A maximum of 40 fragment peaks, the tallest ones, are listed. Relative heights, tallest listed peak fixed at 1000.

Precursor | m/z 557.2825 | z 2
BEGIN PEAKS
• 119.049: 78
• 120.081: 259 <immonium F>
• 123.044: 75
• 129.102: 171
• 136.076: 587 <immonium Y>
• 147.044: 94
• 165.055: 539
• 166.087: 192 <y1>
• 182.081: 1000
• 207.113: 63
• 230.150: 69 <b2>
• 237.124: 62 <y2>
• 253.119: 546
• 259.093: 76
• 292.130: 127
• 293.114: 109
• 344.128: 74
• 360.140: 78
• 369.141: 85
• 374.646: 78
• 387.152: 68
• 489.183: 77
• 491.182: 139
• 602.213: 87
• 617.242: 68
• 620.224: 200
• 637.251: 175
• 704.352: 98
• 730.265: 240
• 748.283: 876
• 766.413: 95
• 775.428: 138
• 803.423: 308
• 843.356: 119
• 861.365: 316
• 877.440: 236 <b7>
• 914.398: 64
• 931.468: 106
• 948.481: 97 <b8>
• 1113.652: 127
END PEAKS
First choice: TKYLENQAF (prob. 0.90)
PTMs: none | Theoretical neutral mass: 1112.5502 Da | Mass error: +0.2 ppm | Matched intensity: 19% | Cleavages seen: 3 of 8 | Organism: Homo sapiens | Measured neutral mass: 1112.550 Da
Probable second peptide in the scan: MTEEEQIAY/2 at m/z 557.24, with y1 182.081; y2 253.119; b4 491.182; b5 620.224; b6 748.283; b7 861.365

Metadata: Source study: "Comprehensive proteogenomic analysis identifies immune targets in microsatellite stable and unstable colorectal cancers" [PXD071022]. Taxon: Homo sapiens. Recorded for this sample: material: primary tumor tissue (colon); clinical group: colorectal adenocarcinoma; extract: HLA class I peptides (W6/32 immunoprecipitation). Data were acquired on peptides that had not been treated with a protease. The mass spectrometer used for acquisition was Orbitrap Ascend.